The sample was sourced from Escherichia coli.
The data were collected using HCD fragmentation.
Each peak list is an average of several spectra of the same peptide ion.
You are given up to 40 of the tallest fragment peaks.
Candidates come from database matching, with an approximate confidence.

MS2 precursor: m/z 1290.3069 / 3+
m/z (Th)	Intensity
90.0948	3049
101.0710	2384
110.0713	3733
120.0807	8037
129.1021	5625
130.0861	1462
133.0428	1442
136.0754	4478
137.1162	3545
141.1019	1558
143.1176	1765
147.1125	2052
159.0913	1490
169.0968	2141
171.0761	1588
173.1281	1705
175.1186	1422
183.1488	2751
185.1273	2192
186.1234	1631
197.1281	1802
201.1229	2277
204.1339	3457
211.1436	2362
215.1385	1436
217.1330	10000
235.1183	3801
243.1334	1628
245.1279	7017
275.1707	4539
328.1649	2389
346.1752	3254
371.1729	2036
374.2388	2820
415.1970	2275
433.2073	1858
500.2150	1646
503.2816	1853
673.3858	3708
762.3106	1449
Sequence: PFTSPLC[+57.0215]EFDNVLLTPHIGGSTQEAQENIGLEVAGK
Est. probability: 90%
Next best: none close
Modified residues: carbamidomethylation on C7 | Elemental formula: C170H266N44O57S | Calculated monoisotopic mass: 3867.8989 Da | Explained intensity: 76% | Cleavages seen: 9 of 35 | From protein: D-3-phosphoglycerate dehydrogenase (serA, P0A9T0) | Organism: Escherichia coli | Order taken from the database: P1-F2, P5-I29, G30-L31
Labelled peaks: [(101.07, "imm Q"), (110.07, "imm H"), (120.08, "imm F"), (129.10, "y1-H2O"), (130.09, "y1-NH3"), (133.04, "imm C(cam)"), (147.11, "y1"), (183.15, "internal-PL-CO"), (186.12, "y2-H2O"), (197.13, "internal-LT-H2O"), (204.13, "y2"), (211.14, "internal-PL"), (215.14, "internal-LT"), (217.13, "a2"), (235.12, "internal-PH"), (243.13, "internal-LE"), (245.13, "b2"), (275.17, "y3"), (328.16, "b3-H2O"), (346.18, "b3"), (371.17, "internal-PLC[+57.0215]"), (374.24, "y4"), (415.20, "b4-H2O"), (433.21, "b4"), (500.22, "internal-PLC[+57.0215]E"), (503.28, "y5"), (673.39, "y7"), (762.31, "internal-PLC[+57.0215]EFD")]